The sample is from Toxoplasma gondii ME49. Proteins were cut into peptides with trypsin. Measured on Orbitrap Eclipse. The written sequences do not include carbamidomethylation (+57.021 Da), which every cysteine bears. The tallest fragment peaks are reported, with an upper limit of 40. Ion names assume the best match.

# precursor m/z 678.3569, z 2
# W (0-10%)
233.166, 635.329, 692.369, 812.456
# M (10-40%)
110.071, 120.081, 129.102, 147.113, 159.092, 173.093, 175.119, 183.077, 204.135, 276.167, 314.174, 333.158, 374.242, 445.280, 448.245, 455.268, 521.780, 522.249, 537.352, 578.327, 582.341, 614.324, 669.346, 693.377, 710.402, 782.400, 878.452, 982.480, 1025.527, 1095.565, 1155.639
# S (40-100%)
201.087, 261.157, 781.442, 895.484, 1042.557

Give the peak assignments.
147.113 = y1 +K, 204.135 = y2 +G, 261.157 = y3 +G, 374.242 = y4 +I, 445.280 = y5 +A, 582.341 = y6 +H, 710.402 = y7 +Q, 781.442 = y8 +A, 895.484 = y9 +N, 448.245 = y9²⁺, 1042.557 = y10 +F, 521.780 = y10²⁺, 1155.639 = y11 +I, 578.327 = y11²⁺, 201.087 = b2 +EA, 314.174 = b3 +I, 982.480 = b9, 1095.565 = b10 +I, 129.102 = y1-H2O, 693.377 = y7-NH3, 878.452 = y9-NH3, 1025.527 = y10-NH3, 183.077 = b2-H2O, 173.093 = a2, 333.158 = int FNA, 110.071 = Imm-H, 120.081 = Imm-F

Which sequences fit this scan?
  EAIFNAQHAIGGK 0.99

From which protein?
RNA recognition motif-containing protein (TGME49_265530, A0A125YR63), residues 164 to 176.